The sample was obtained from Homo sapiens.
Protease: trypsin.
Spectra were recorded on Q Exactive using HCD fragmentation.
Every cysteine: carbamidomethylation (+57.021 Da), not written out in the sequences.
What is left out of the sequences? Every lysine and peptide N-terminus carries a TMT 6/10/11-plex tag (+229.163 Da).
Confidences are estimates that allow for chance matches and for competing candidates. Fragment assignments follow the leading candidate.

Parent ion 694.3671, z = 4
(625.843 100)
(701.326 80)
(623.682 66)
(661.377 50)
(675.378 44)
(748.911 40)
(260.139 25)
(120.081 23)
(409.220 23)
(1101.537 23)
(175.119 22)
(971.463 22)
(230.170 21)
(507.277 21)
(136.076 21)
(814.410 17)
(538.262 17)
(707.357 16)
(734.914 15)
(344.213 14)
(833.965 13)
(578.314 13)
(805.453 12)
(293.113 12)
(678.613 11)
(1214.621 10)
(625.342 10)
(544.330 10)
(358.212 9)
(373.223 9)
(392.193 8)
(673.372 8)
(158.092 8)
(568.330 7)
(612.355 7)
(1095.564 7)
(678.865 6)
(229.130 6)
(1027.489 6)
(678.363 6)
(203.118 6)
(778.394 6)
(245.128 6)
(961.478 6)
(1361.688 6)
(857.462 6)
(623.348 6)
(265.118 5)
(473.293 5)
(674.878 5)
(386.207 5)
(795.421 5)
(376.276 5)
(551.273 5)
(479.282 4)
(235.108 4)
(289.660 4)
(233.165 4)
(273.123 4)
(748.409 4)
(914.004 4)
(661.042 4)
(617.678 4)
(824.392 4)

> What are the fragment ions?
[(175.119, "y(1) +R"), (409.220, "y(3) +YA"), (538.262, "y(4) +E"), (701.326, "y(5) +Y"), (814.410, "y(6) +L"), (961.478, "y(7) +F"), (344.213, "b(1) +N"), (507.277, "b(2) +Y"), (578.314, "b(3) +A"), (707.357, "b(4) +E"), (778.394, "b(5) +A"), (568.330, "b(6)^2 +K"), (625.843, "b(7)^2 +D"), (675.378, "b(8)^2 +V"), (748.911, "b(9)^2 +F"), (805.453, "b(10)^2 +L"), (833.965, "b(11)^2 +G"), (158.092, "y(1)-NH3"), (229.130, "y(2)-NH3"), (392.193, "y(3)-NH3"), (1101.537, "y(9)-CH4SO"), (1214.621, "y(10)-CH4SO"), (1361.688, "y(11)-CH4SO"), (479.282, "a(2)"), (678.363, "prec-CH4SO^4"), (235.108, "internal YA"), (265.118, "internal YE-CO"), (293.113, "internal YE"), (473.293, "internal KD"), (544.330, "internal AKD"), (673.372, "internal EAKD"), (120.081, "imm. F"), (136.076, "imm. Y"), (230.170, "whole tag"), (678.613, "prec-CH4SO^4 isotope"), (678.865, "prec-CH4SO^4 2nd isotope")]

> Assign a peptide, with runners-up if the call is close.
NYAEAKDVFLGM[Oxidation]FLYEYAR - 90%

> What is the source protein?
Albumin (ALB, P02768), residues 342 to 360.

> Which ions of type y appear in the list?
y1, y3, y4, y5, y6 and y7.

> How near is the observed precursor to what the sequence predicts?
Calculated m/z 694.3621 implies an error of +7.3 ppm.

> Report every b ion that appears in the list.
b1, b2, b3, b4, b5, b6, b7, b8, b9, b10 and b11.